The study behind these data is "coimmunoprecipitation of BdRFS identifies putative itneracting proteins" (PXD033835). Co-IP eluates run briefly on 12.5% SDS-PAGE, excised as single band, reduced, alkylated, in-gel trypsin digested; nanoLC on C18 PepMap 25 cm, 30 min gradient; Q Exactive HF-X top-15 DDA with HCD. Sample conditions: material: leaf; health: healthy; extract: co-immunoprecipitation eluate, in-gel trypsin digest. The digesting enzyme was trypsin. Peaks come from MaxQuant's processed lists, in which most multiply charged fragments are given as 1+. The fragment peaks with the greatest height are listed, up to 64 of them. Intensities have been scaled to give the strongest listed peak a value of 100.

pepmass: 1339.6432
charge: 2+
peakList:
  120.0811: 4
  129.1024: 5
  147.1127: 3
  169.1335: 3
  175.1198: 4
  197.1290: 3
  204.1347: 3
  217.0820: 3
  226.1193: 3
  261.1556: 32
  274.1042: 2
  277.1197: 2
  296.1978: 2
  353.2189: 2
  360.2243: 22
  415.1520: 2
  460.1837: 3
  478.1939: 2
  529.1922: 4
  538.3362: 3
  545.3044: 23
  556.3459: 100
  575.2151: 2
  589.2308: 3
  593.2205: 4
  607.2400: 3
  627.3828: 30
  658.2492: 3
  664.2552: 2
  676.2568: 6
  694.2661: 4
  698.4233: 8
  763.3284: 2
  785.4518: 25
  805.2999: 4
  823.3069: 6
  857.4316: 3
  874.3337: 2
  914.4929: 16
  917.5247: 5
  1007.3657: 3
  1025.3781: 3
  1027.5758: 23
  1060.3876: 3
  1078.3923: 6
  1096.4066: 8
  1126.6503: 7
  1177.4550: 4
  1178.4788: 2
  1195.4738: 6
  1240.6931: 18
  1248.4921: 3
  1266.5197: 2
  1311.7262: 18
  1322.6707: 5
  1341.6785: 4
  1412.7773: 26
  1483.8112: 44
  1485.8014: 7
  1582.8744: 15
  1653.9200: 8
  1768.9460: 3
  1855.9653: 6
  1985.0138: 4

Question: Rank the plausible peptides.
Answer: TDSEGGFESDAVATANVLESAAPVVGGK (confidence 99%)

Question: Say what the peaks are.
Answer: {"y6+": 556.3459, "y16+": 1483.8112, "y3+": 261.1556, "y7+": 627.3828, "y15+": 1412.7773, "y9+": 785.4518, "y11+": 1027.5758, "y4+": 360.2243, "y14+": 1311.7262, "y13+": 1240.6931, "y10+": 914.4929, "y17+": 1582.8744, "y8+": 698.4233, "y18+": 1653.9200, "b11+": 1096.4066, "y12+": 1126.6503, "b12+": 1195.4738, "y20+": 1855.9653, "b8+": 823.3069, "b7-H2O+": 676.2568, "b11-H2O+": 1078.3923, "y1-H2O+": 129.1024, "b8-H2O+": 805.2999, "b7+": 694.2661, "b12-H2O+": 1177.4550, "b6-H2O+": 529.1922, "y21+": 1985.0138, "immonium F": 120.0811, "b10+": 1025.3781, "b13-H2O+": 1248.4921, "int(PV)": 197.1290, "y2+": 204.1347, "b10-H2O+": 1007.3657, "b2+": 217.0820, "y19+": 1768.9460, "int(PV-CO)": 169.1335, "y1+": 147.1127, "int(FE)": 277.1197, "int(PVV)": 296.1978, "b13+": 1266.5197, "int(SEG)": 274.1042, "int(PVVG)": 353.2189}